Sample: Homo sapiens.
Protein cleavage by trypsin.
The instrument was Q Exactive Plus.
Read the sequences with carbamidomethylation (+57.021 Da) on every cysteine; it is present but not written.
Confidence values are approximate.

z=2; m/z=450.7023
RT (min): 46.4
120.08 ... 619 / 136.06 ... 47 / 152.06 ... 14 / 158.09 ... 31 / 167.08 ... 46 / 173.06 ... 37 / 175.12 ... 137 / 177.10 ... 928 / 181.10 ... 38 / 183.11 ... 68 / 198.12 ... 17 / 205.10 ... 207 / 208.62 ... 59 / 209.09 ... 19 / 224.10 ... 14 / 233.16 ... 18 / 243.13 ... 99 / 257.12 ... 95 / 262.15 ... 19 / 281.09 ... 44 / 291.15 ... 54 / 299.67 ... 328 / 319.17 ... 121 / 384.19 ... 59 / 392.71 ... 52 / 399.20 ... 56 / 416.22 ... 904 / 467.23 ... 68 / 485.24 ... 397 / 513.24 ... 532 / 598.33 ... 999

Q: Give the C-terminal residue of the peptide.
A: Residue: arginine (R).

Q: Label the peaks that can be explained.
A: 120.08 F immonium, 158.09 y1-NH3, 175.12 y1, 177.10 a2, 205.10 b2, 208.62 y4++, 243.13 y5-H3PO4++, 262.15 y2, 281.09 internal-LS(ph), 299.67 y6-H3PO4++, 319.17 y3, 399.20 y4-NH3, 416.22 y4, 485.24 y5-H3PO4, 598.33 y6-H3PO4

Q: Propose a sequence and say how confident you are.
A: GFLS(ph)PGSR [99%]

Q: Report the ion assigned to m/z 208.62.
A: The m/z 208.62 peak is y4++, meaning the last 4 residues (PGSR), charge 2+.

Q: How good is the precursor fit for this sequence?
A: Taking 450.7024 as the calculated m/z, the error equals -0.2 ppm.

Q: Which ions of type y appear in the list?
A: y1, y2, y3 and y4.